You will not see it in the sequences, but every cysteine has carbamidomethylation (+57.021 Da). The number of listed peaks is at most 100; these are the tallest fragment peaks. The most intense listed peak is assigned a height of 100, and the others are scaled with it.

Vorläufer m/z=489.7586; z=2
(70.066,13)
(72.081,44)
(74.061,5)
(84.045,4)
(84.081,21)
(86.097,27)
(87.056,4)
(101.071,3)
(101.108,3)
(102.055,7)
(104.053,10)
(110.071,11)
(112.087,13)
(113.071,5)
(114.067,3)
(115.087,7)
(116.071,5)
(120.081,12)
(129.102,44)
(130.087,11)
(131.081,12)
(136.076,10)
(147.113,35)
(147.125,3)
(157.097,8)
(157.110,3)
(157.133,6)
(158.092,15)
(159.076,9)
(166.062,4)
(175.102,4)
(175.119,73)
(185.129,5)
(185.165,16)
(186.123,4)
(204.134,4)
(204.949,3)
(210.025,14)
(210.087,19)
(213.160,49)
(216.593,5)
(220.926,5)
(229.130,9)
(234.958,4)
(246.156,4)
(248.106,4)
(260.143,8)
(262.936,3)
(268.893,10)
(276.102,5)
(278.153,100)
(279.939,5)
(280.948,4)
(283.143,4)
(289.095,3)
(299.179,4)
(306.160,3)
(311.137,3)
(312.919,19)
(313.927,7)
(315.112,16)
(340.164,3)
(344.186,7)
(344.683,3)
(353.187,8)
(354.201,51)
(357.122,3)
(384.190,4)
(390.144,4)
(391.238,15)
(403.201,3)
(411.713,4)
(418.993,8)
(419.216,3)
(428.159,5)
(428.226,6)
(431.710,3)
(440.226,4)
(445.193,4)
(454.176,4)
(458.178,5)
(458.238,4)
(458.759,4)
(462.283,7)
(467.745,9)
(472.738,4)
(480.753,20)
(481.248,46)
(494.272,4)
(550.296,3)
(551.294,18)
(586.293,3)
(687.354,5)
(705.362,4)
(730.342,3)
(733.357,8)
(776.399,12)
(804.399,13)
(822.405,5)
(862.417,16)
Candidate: VGDRGTFAR
Reliability: firm, 99%
Theoretical neutral mass: 977.5043 Da; Cleavages seen: 8 of 8; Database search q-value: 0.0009; Protein match: Uncharacterized protein (Esi_0092_0010, D7G8U3); Residues: 120-128; Protein's organism: Ectocarpus siliculosus; Neutral mass: 977.503 Da; Order not shown by the fragments: none
Fragment ions: immonium V 72.081, immonium T 74.061, immonium R-NH3 112.087, immonium F 120.081, a2 129.102, b2 157.097, y1-H2O 157.110, y1-NH3 158.092, y1 175.119, y2-NH3 229.130, y2 246.156, y6^2 354.201, y7-NH3^2 403.201, y7^2 411.713, b4 428.226, y8-NH3^2 431.710, y8^2 440.226, parent-H2O^2 480.753, parent-NH3^2 481.248, y4 494.272, y5 551.294, b6 586.293, b7 733.357, b8 804.399, y8-NH3 862.417

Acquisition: Source organism: Ectocarpus siliculosus. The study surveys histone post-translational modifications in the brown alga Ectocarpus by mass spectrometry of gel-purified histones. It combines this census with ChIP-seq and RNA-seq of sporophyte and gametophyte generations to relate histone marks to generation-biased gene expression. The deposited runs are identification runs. Proteolytic enzyme: trypsin. Recorded with HCD fragmentation (instrument: Q Exactive HF-X).